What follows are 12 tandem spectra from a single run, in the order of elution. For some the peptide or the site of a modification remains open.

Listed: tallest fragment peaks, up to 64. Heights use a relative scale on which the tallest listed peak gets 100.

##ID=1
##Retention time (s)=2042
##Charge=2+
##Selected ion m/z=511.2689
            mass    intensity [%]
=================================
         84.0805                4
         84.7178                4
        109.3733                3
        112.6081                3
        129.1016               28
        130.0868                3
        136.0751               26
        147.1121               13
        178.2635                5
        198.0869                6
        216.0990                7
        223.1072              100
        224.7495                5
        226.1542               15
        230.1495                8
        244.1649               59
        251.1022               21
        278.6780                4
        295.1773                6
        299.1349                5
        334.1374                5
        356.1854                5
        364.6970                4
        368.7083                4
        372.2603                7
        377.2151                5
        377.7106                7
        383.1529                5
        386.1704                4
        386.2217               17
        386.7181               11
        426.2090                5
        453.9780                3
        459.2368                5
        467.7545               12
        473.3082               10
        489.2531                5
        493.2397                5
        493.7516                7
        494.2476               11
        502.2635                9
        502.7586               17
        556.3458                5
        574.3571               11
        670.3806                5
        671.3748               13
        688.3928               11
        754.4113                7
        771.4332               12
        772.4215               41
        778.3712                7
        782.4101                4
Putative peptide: SYT[-18.0106]NTTKPK [85%]; other [15%]
Cleavages seen: 8 of 8
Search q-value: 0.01
Marked peaks:
84.0805,Imm-K-NH3
129.1016,y1-H2O+
130.0868,y1-NH3+
136.0751,Imm-Y
147.1121,y1+
198.0869,int. T[-18.0106]N
216.0990,int. NT
223.1072,a2+
226.1542,y2-H2O+
230.1495,int. TK
244.1649,y2+
251.1022,b2+
278.6780,y5-H2O++
299.1349,int. T[-18.0106]NT
334.1374,b3+
372.2603,y3+
377.2151,y7-H2O++
377.7106,y7-NH3++
386.2217,y7++
459.2368,y8-NH3++
467.7545,y8++
473.3082,y4+
502.2635,parent-H2O++
502.7586,parent-NH3++
556.3458,y5-H2O+
574.3571,y5+
670.3806,y6-H2O+
671.3748,y6-NH3+
688.3928,y6+
754.4113,y7-NH3+
771.4332,y7+
778.3712,b7+

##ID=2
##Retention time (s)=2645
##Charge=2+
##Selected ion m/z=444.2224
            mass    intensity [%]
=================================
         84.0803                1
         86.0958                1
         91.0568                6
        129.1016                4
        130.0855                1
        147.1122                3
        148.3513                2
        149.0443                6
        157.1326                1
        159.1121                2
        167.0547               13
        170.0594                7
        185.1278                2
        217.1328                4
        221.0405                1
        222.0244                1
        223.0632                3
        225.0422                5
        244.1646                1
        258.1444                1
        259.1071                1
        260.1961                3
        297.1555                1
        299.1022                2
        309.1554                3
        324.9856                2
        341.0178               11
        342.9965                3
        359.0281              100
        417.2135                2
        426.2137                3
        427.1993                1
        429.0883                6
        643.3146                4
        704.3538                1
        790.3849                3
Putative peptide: PFGGSSHAK [75%]; other [25%]
Marked peaks:
84.0803,Imm-K-NH3
129.1016,y1-H2O+
130.0855,y1-NH3+
147.1122,y1+
217.1328,a2+
643.3146,y7+
790.3849,y8+

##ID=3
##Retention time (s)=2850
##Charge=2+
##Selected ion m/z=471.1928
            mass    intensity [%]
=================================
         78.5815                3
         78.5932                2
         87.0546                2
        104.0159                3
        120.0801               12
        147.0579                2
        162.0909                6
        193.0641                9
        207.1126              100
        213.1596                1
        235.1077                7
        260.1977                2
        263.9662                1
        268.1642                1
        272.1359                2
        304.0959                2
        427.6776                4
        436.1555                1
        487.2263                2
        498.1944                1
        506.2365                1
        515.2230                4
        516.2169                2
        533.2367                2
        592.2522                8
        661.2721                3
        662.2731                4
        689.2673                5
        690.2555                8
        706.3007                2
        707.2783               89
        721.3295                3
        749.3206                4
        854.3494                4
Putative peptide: SFN[+0.9840]RNEC[+71.0371] [85%]; other [15%]
Marked peaks:
87.0546,Imm-N
120.0801,Imm-F
193.0641,y1+
207.1126,a2+
235.1077,b2+
272.1359,int. N[+0.9840]R
304.0959,y2-H2O+
427.6776,y6++
506.2365,b4+
515.2230,int. N[+0.9840]RNE
592.2522,y4+
689.2673,y5-H2O+
690.2555,y5-NH3+
707.2783,y5+
721.3295,a6+
749.3206,b6+
854.3494,y6+

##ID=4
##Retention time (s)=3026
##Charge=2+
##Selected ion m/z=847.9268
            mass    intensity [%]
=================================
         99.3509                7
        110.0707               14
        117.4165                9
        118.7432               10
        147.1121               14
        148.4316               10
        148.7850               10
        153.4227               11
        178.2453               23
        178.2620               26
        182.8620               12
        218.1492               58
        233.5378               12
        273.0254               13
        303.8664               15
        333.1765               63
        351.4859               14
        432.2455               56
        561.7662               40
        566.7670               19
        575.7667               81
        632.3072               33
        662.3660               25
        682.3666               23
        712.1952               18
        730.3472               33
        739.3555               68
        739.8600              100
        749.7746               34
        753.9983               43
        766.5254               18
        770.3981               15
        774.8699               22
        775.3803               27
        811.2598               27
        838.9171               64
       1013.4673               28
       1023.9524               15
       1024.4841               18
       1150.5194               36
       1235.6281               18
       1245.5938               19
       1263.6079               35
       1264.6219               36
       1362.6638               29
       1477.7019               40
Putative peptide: EQDQIRNEHIVDAK [90%]
Cleavages seen: 6 of 13
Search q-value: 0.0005
Marked peaks:
110.0707,Imm-H
147.1121,y1+
218.1492,y2+
333.1765,y3+
432.2455,y4+
566.7670,b9-H2O++
575.7667,b9++
632.3072,b10++
730.3472,b12-H2O++
739.3555,b12++
739.8600,b12++ isotope
774.8699,b13++
838.9171,parent-H2O++
1013.4673,b8+
1150.5194,b9+
1245.5938,b10-H2O+
1263.6079,b10+
1264.6219,b10+ isotope
1362.6638,b11+
1477.7019,b12+

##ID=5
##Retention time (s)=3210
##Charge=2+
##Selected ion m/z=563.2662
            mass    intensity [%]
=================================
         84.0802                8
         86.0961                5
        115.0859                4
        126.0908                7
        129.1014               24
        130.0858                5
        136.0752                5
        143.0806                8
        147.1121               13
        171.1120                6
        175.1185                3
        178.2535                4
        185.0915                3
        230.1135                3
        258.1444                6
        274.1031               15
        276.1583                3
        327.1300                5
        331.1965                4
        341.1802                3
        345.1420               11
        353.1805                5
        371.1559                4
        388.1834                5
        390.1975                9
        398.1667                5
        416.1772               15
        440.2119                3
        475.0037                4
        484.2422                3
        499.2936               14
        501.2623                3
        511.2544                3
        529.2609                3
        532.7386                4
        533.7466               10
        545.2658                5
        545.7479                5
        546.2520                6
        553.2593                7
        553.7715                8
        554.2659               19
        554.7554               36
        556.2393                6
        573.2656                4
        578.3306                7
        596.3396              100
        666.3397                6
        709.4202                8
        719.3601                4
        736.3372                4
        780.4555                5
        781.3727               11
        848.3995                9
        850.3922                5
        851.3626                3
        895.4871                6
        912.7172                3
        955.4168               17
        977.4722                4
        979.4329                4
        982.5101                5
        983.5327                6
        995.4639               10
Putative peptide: [+42.0106]-KC[+71.0371]DIYNEK [35%]; other [65%]
Marked peaks:
84.0802,Imm-K-NH3
86.0961,Imm-L/I
129.1014,y1-H2O+
130.0858,y1-NH3+
136.0752,Imm-Y
147.1121,y1+
171.1120,b1+
258.1444,y2-H2O+
276.1583,y2+
390.1975,y3+
553.2593,y4+
554.2659,parent-H2O++
554.7554,parent-NH3++
556.2393,b4-NH3+
573.2656,b4+
666.3397,y5+
736.3372,b5+
781.3727,y6+
850.3922,b6+
955.4168,y7+
979.4329,b7+

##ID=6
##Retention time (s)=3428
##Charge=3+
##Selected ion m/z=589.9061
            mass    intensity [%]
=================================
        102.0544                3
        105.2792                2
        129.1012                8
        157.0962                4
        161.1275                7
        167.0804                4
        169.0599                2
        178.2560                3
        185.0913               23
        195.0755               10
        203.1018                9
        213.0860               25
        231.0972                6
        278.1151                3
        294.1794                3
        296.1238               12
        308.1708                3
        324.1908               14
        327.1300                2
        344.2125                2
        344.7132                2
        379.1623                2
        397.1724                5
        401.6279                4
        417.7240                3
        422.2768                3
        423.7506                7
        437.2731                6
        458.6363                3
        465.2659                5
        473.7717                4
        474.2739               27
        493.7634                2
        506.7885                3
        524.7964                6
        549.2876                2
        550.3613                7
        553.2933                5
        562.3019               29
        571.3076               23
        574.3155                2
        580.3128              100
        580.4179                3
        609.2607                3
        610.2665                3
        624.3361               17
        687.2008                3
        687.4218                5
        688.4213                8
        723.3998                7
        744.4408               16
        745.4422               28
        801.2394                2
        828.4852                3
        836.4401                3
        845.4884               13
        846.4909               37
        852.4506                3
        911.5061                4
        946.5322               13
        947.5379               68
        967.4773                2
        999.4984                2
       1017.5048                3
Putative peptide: FKNEDNDEVSDKFK with an iron(III) ion in place of three protons (+52.911 Da); the site is not settled [40%]; other [60%]
Marked peaks:
102.0544,Imm-E
129.1012,y1-H2O+
294.1794,y2+
417.7240,y7-H2O++
422.2768,y3+
458.6363,b7++
624.3361,y5+
687.2008,b5+
723.3998,y6+
801.2394,b6+
852.4506,y7+
967.4773,y8+

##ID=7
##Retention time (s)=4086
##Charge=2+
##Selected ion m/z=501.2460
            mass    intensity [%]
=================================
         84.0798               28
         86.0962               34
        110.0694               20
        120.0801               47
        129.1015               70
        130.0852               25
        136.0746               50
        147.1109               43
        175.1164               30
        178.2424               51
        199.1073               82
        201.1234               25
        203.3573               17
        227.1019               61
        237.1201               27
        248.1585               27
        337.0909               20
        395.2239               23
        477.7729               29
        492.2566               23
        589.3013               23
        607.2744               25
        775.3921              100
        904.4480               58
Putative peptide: PEWGHFTK [99%]
Cleavages seen: 6 of 7
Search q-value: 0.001
Marked peaks:
84.0798,Imm-K-NH3
110.0694,Imm-H
120.0801,Imm-F
129.1015,y1-H2O+
130.0852,y1-NH3+
147.1109,y1+
199.1073,a2+
227.1019,b2+
248.1585,y2+
395.2239,y3+
589.3013,y5+
607.2744,b5+
775.3921,y6+
904.4480,y7+

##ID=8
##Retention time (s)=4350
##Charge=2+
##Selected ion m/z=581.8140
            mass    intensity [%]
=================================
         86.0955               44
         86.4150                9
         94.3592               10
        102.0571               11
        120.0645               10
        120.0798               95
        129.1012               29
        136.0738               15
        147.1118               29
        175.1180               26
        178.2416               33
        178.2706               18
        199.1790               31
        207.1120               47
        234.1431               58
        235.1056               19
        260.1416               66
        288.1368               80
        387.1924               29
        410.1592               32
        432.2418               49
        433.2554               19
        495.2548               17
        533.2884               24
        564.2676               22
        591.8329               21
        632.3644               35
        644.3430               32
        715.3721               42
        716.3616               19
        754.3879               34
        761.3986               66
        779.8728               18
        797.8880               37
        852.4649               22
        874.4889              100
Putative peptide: LC[+71.0371]IEVTPTSK at M+1 [90%]
Marked peaks:
86.0955,Imm-L/I
129.1012,y1-H2O+
147.1118,y1+
234.1431,y2+
260.1416,a2+
288.1368,b2+
432.2418,y4+
533.2884,y5+
761.3986,y7+
874.4889,y8+

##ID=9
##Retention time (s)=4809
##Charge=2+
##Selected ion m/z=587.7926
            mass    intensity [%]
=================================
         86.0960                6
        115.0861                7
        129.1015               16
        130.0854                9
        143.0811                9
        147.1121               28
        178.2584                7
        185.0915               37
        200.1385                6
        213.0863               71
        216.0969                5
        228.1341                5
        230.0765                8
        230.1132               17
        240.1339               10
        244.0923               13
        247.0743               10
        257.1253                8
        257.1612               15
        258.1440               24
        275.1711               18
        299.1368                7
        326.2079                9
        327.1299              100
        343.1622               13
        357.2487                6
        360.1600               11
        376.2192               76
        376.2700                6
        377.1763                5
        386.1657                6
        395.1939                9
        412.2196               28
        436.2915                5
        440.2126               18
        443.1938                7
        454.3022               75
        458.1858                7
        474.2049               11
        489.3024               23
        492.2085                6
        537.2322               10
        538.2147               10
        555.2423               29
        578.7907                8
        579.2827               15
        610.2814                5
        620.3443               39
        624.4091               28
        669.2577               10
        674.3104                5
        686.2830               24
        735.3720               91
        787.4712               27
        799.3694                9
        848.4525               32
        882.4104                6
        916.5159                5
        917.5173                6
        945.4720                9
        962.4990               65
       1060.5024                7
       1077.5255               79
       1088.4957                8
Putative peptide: PDNIDMITQK [99%]
Cleavages seen: 9 of 9
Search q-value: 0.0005
Marked peaks:
86.0960,Imm-L/I
129.1015,y1-H2O+
130.0854,y1-NH3+
147.1121,y1+
185.0915,a2+
200.1385,int. NI-CO
213.0863,b2+
228.1341,int. NI
230.0765,int. DN
230.1132,int. TQ
247.0743,int. DM
257.1612,y2-H2O+
258.1440,y2-NH3+
275.1711,y2+
299.1368,a3+
327.1299,b3+
343.1622,int. DNI
360.1600,int. IDM
376.2192,y3+
412.2196,a4+
440.2126,b4+
458.1858,int. DNID
474.2049,int. NIDM
489.3024,y4+
537.2322,b5-H2O+
538.2147,b5-NH3+
555.2423,b5+
578.7907,parent-H2O++
579.2827,parent-NH3++
620.3443,y5+
669.2577,b6-NH3+
686.2830,b6+
735.3720,y6+
799.3694,b7+
848.4525,y7+
882.4104,b8-H2O+
945.4720,y8-NH3+
962.4990,y8+
1060.5024,y9-NH3+
1077.5255,y9+

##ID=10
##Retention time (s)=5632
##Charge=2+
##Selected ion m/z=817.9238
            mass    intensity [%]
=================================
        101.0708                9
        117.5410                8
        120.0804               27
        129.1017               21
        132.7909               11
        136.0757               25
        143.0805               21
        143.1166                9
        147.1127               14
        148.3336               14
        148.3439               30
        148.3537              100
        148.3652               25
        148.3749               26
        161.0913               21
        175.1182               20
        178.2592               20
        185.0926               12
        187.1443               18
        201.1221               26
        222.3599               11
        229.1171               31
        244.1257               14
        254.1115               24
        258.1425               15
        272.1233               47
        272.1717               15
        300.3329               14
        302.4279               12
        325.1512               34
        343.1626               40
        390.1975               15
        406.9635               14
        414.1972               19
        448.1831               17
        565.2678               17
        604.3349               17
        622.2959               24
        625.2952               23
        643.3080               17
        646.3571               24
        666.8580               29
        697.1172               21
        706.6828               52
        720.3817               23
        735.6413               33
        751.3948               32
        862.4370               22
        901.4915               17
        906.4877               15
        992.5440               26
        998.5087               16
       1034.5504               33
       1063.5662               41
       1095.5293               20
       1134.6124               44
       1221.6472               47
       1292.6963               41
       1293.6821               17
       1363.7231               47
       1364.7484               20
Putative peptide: [+42.0106]-TQAASAAIQFTIDQK [75%]; other [25%]
Marked peaks:
101.0708,Imm-Q
120.0804,Imm-F
129.1017,y1-H2O+
143.0805,int. AA
147.1127,y1+
201.1221,int. ID-CO
229.1171,int. ID
244.1257,a2+
254.1115,b2-H2O+
258.1425,y2-NH3+
272.1233,b2+
325.1512,b3-H2O+
343.1626,b3+
390.1975,y3+
414.1972,b4+
604.3349,y5+
625.2952,b7-H2O+
643.3080,b7+
751.3948,y6+
862.4370,y7-NH3+
992.5440,y8+
1063.5662,y9+
1134.6124,y10+
1221.6472,y11+
1292.6963,y12+
1363.7231,y13+

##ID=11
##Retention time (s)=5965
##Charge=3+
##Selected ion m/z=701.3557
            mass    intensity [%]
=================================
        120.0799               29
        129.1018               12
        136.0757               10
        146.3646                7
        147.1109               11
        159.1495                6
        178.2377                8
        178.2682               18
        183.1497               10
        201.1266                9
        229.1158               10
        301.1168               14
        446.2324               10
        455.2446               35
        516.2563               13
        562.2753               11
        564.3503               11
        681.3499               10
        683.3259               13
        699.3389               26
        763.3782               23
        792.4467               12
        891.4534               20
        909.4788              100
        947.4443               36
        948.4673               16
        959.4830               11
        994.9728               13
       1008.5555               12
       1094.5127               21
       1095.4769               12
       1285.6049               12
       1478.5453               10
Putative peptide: IN[+0.9840]GQFGTVEFVPIHFMHK [90%]
Cleavages seen: 8 of 17
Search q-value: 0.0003
Marked peaks:
120.0799,Imm-F
129.1018,y1-H2O+
147.1109,y1+
201.1266,a2+
229.1158,b2+
455.2446,y7++
562.2753,y4+
699.3389,y5+
909.4788,y7+
947.4443,b9+
994.9728,y17++
1008.5555,y8+
1094.5127,b10+

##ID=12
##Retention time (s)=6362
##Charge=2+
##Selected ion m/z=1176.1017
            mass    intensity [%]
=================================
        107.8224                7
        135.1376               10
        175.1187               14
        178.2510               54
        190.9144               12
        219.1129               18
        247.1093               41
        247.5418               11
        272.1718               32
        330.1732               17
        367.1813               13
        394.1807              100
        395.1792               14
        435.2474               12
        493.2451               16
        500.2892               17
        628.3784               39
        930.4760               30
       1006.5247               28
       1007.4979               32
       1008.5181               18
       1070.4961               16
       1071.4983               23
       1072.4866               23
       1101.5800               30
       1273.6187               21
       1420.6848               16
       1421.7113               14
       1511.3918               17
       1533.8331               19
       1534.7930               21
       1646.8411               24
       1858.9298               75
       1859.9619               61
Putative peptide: M[+15.9949]VFVPDILFGDAISSDKPIDR [90%]
Cleavages seen: 10 of 20
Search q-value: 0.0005
Marked peaks:
175.1187,y1+
219.1129,a2+
247.1093,b2+
394.1807,b3+
493.2451,b4+
500.2892,y4+
628.3784,y5+
1101.5800,y10+
1273.6187,y12+
1420.6848,y13+
1646.8411,y15+
1858.9298,y17+

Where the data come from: Sample details: organism: Saccharomyces cerevisiae. Digestion protease: trypsin. Fragmentation was done with HCD.